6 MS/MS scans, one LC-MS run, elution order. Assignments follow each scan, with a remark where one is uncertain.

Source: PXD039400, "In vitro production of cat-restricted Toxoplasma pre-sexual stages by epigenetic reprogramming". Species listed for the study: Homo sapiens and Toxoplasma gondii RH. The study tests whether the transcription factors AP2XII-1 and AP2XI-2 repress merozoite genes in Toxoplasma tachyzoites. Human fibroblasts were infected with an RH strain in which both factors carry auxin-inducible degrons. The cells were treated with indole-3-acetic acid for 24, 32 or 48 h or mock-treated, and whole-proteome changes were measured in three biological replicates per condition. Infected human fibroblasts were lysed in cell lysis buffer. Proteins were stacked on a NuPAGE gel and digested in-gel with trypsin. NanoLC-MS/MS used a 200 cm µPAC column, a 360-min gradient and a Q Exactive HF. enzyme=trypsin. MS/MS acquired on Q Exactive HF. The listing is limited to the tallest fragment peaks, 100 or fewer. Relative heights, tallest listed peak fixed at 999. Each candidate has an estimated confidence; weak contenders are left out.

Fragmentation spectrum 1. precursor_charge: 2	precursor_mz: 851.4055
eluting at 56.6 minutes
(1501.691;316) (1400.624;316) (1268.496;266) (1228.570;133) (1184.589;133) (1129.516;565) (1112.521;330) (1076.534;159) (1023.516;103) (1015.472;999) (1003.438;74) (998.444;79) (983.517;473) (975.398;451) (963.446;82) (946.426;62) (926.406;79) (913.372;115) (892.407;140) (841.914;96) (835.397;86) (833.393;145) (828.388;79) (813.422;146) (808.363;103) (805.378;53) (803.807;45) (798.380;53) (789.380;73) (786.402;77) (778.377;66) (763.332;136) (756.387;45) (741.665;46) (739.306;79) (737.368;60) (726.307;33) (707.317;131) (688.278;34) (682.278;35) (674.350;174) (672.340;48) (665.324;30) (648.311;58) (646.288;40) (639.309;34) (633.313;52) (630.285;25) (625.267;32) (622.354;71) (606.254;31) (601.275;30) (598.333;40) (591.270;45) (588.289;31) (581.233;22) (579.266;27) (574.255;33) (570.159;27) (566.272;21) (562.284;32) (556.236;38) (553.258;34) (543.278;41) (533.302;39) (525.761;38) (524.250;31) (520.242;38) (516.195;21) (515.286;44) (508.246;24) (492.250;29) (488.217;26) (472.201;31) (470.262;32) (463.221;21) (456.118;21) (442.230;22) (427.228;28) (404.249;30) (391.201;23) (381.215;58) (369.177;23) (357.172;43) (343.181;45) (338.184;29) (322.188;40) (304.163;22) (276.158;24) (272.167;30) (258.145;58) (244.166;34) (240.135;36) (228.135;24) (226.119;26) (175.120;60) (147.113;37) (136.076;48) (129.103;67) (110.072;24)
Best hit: TPTGDVNPEDLQEER via the M+2 peak
Estimated confidence: 90%
Other candidates: none found
Monoisotopic mass: 1698.7697 Da | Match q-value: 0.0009 | Stretches of unproven order: T1-P2, P8-E9, L11-E13
Assignments:
- y8, 1015.47
- y9, 1129.52
- y12, 1400.62
- y13, 1501.69
- y5, 674.35
- y10, 1228.57
- y8-NH3, 998.44
- y6, 789.38
- y1, 175.12
- b4, 357.17
- b6-H2O, 553.26
- b5, 472.20
- y8++, 508.25
- y2, 304.16

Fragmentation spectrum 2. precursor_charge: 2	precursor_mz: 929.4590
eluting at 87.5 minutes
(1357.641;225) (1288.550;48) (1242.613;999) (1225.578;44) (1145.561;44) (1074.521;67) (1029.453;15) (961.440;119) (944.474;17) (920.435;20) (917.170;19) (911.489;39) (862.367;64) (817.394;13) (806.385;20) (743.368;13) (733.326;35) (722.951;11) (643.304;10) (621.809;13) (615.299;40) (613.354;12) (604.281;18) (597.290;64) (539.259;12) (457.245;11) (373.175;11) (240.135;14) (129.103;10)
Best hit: ELEKDPALVEENWER via the M+1 peak
Estimated confidence: 99%
Other candidates: none found
Monoisotopic mass: 1855.8952 Da | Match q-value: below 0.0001 | Stretches of unproven order: E1-E3, N12-R15
Assignments:
- y10, 1242.61
- y11, 1357.64
- y7, 961.44
- y8, 1074.52
- y6, 862.37
- b5-H2O, 597.29
- y10-NH3, 1225.58
- y9, 1145.56
- b5, 615.30
- y5, 733.33
- precursor-NH3++, 920.44
- y4, 604.28
- y10++, 621.81
- y12++, 743.37
- internal EKD, 373.18

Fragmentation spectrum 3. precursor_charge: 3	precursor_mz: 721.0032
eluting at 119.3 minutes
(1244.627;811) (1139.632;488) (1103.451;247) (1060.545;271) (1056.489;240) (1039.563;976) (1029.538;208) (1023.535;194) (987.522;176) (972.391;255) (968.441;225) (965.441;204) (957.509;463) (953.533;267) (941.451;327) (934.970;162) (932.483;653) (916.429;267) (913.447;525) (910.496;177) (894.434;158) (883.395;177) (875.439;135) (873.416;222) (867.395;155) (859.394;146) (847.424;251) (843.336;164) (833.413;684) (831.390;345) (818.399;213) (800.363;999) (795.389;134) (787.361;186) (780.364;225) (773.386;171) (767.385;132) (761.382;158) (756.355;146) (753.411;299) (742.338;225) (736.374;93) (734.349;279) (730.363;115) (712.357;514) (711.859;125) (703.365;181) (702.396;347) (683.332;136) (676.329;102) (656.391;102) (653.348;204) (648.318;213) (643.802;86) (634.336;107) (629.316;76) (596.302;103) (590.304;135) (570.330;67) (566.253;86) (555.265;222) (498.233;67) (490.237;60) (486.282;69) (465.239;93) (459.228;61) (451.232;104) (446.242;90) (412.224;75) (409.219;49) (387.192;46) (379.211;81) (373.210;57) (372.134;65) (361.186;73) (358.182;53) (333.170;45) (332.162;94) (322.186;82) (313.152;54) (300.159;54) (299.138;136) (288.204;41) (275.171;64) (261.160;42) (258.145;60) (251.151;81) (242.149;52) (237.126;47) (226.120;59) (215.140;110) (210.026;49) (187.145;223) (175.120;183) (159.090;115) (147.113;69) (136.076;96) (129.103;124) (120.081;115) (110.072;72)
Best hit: TIVQADKDGDGM(+15.99)ISFDEFR via the M+1 peak
Estimated confidence: 50%
Other candidates: TIVQ(+0.98)ADKDGDGM(+15.99)ISFDEFR (confidence 30%)
Assignments for the leading candidate:
- y6, 800.36
- y7, 913.45
- a2, 187.15
- y1, 175.12
- imm F, 120.08
- b2, 215.14
- y3, 451.23
- y4, 566.25
- y2, 322.19
- y3++, 226.12

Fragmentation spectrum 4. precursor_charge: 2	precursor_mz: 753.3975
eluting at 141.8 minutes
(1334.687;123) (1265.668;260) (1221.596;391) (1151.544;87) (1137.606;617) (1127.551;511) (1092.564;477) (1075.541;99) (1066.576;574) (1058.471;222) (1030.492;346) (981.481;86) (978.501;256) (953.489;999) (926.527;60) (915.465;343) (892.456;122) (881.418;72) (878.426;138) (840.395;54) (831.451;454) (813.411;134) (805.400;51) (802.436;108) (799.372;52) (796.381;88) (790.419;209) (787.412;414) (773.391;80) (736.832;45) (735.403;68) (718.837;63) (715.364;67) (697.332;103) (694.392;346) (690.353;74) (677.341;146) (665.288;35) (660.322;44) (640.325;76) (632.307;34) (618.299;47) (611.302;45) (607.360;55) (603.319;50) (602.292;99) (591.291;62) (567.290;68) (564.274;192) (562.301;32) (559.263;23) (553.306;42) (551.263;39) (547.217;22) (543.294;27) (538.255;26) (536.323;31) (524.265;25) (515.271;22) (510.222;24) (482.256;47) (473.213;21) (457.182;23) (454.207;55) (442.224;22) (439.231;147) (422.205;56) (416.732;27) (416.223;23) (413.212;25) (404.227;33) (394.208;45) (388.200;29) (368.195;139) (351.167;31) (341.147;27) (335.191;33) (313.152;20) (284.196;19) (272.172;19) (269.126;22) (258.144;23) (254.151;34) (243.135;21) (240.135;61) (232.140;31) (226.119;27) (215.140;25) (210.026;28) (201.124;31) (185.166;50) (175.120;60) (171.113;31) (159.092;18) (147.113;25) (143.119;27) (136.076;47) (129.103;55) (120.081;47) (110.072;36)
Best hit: AVLENFHSALTFR via the M+1 peak
Estimated confidence: 99%
Other candidates: none found
Monoisotopic mass: 1503.7834 Da | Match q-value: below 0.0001 | Stretches of unproven order: A1-V2, L10-F12
Assignments:
- y9, 1092.56
- y7, 831.45
- y10, 1221.60
- y6, 694.39
- y8, 978.50
- y11, 1334.69
- y10-H2O++, 602.29
- y9-NH3, 1075.54
- b8-NH3, 881.42
- y1, 175.12
- y5, 607.36
- imm F, 120.08
- y10++, 611.30
- imm H, 110.07
- y4, 536.32
- b2, 171.11
- a2, 143.12
- y7++, 416.22
- b3, 284.20

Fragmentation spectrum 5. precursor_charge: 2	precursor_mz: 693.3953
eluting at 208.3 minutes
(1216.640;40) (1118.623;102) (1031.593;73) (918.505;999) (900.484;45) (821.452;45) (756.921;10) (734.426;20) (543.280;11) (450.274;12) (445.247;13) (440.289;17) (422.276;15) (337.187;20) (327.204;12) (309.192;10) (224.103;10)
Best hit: LGPSLPSFLVAER
Estimated confidence: 90%
Other candidates: none found
Monoisotopic mass: 1384.7715 Da | Mass error: +3.3 ppm | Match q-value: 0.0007 | Stretches of unproven order: L1-P3, F8-R13
Assignments:
- y8, 918.51
- y10, 1118.62
- y9, 1031.59
- y7, 821.45
- y8-H2O, 900.48
- b4-H2O, 337.19
- y6, 734.43
- internal LPSF, 445.25
- b5-H2O, 450.27

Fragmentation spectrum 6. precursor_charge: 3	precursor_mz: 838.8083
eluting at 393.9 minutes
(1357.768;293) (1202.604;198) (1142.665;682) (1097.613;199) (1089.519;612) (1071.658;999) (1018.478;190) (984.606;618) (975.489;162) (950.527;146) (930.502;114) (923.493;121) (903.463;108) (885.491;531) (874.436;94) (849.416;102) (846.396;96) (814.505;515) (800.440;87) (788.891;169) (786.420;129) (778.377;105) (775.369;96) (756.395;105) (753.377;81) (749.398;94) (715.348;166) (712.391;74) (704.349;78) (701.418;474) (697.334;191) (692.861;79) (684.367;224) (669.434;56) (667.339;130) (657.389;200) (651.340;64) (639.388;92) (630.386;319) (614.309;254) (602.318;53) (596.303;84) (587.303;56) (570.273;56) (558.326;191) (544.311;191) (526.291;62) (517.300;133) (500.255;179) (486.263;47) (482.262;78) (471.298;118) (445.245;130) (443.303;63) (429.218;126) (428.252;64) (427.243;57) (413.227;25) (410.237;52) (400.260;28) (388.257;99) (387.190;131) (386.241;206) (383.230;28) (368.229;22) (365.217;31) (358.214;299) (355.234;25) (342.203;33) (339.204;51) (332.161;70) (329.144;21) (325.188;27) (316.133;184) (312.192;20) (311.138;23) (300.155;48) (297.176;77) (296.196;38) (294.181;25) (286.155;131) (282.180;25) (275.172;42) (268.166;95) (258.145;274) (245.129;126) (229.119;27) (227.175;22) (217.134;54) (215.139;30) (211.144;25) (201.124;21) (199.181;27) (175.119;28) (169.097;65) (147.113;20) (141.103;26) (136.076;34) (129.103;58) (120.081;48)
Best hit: VSPFLIPAM(+15.99)IANTASGILAIELGAK via the M+1 peak
Estimated confidence: 98%
Other candidates: none found
Monoisotopic mass: 2512.3975 Da | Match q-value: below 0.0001 | Stretches of unproven order: V1-L5, P7-A11, N12-T13, G16-I17, G23-A24
Assignments:
- y11, 1071.66
- y12, 1142.67
- y10, 984.61
- y8, 814.51
- y7, 701.42
- y6, 630.39
- internal PFL, 358.21
- y14, 1357.77
- y3-NH3, 258.15
- b6, 657.39
- b5, 544.31
- internal PAM(+15.99), 316.13
- internal PAM(+15.99)IA, 500.26
- y5, 517.30
- internal SPFL, 445.25
- internal IPAM(+15.99), 429.22
- internal PFLI, 471.30
- y4, 388.26
- b6-H2O, 639.39
- internal SPF, 332.16
- b2-H2O, 169.10
- y1-H2O, 129.10
- internal ELG, 300.16
- imm F, 120.08
- y3, 275.17
- y7-H2O++, 342.20
- internal GILA, 355.23
- internal IPA, 282.18
- y2-NH3, 201.12
- y1, 147.11